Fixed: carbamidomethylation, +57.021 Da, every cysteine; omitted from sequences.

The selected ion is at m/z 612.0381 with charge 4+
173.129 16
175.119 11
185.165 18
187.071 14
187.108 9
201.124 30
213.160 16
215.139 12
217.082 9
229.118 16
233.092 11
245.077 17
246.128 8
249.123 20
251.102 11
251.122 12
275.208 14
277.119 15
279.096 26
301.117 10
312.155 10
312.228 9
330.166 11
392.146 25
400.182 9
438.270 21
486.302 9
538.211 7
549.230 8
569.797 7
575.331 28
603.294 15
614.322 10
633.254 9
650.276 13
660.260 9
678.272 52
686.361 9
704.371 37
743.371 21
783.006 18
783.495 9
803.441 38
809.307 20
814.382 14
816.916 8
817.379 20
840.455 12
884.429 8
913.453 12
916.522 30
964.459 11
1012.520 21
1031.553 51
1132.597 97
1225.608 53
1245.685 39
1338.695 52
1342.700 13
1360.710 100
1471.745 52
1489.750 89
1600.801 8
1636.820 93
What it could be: {"YDVGGGEMFEDLTDLVEHYKK": "99%"}
PTMs: none
Elemental formula: C109H161N25O37S
Precursor error: +1.1 ppm
Share of listed intensity explained: 72%
Bond coverage: 15 of 20
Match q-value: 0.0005
Source protein: SH2 domain-containing protein (NEMVEDRAFT_v1g8255, A7T4V9)
Organism: Nematostella vectensis
Precursor neutral mass: 2444.123 Da
Fragment annotation:
173.129 16 none
175.119 11 none
185.165 18 int LV-CO
187.071 14 int GE
187.108 9 none
201.124 30 int DL-CO
213.160 16 int LV
215.139 12 int LT
217.082 9 int TD
229.118 16 int DL
233.092 11 none
245.077 17 int ED
246.128 8 none
249.123 20 int FE-CO
251.102 11 a2
251.122 12 none
275.208 14 y2
277.119 15 int FE
279.096 26 b2
301.117 10 none
312.155 10 int DLT-H2O
312.228 9 none
330.166 11 int DLT
392.146 25 int FED
400.182 9 none
438.270 21 y3
486.302 9 none
538.211 7 none
549.230 8 b6
569.797 7 none
575.331 28 y4
603.294 15 none
614.322 10 none
633.254 9 none
650.276 13 a7
660.260 9 b7-H2O
678.272 52 b7
686.361 9 y5-H2O
704.371 37 y5
743.371 21 none
783.006 18 none
783.495 9 none
803.441 38 y6
809.307 20 b8
814.382 14 none
816.916 8 none
817.379 20 none
840.455 12 none
884.429 8 y14++
913.453 12 none
916.522 30 y7
964.459 11 none
1012.520 21 none
1031.553 51 y8
1132.597 97 y9
1225.608 53 none
1245.685 39 y10
1338.695 52 none
1342.700 13 y11-H2O
1360.710 100 y11
1471.745 52 y12-H2O
1489.750 89 y12
1600.801 8 none
1636.820 93 y13

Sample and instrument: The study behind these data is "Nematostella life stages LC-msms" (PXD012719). This sample is of Nematostella vectensis origin. Peptides were produced with trypsin as the protease. Acquisition was done on Q Exactive. Fragments with a clear isotope pattern were recalculated as singly charged ions.